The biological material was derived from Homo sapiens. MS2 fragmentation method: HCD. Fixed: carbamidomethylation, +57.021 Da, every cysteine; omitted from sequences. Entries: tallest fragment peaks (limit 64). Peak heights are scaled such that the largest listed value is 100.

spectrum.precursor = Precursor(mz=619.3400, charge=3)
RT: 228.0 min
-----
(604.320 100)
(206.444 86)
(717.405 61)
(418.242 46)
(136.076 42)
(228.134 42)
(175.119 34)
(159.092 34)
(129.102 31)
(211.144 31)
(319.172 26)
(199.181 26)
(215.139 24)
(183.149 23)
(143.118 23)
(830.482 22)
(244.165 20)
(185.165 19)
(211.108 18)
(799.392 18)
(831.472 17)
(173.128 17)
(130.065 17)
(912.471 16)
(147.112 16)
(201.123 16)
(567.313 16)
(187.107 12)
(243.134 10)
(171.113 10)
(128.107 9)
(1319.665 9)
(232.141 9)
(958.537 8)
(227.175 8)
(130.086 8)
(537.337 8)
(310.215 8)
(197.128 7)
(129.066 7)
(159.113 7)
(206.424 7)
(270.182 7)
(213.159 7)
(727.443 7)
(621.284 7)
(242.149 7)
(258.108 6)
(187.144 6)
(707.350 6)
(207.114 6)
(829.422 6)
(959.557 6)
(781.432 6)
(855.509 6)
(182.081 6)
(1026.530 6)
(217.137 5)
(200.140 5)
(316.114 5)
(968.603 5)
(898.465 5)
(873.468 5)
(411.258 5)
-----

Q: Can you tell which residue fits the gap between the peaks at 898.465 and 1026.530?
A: Gap of 128.065 observed, consistent with residue mass 128.059 for glutamine (Q).

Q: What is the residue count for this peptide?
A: 16 amino acid residues.

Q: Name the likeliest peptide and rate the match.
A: VQPLVTMEQLLWVSGR - 99%

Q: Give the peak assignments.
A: 175.119 [y1]; 232.141 [y2]; 319.172 [y3]; 418.242 [y4]; 604.320 [y5]; 717.405 [y6]; 830.482 [y7]; 958.537 [y8]; 1319.665 [y11]; 228.134 [b2]; 537.337 [b5]; 898.465 [b8]; 1026.530 [b9]; 211.108 [b2-NH3]; 200.140 [a2]; 310.215 [internal PLV]; 411.258 [internal PLVT]; 159.092 [immonium W]

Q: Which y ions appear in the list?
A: y1, y2, y3, y4, y5, y6, y7, y8 and y11.

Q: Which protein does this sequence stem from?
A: Sialidase-1 (NEU1, Q99519), residues 54 to 69.

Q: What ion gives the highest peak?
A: Identity of m/z 604.320: y5 - the last 5 residues (WVSGR), charge 1+.

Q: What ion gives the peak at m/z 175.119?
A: The signal at m/z 175.119 is annotated y1: the last residue (R), charge 1+.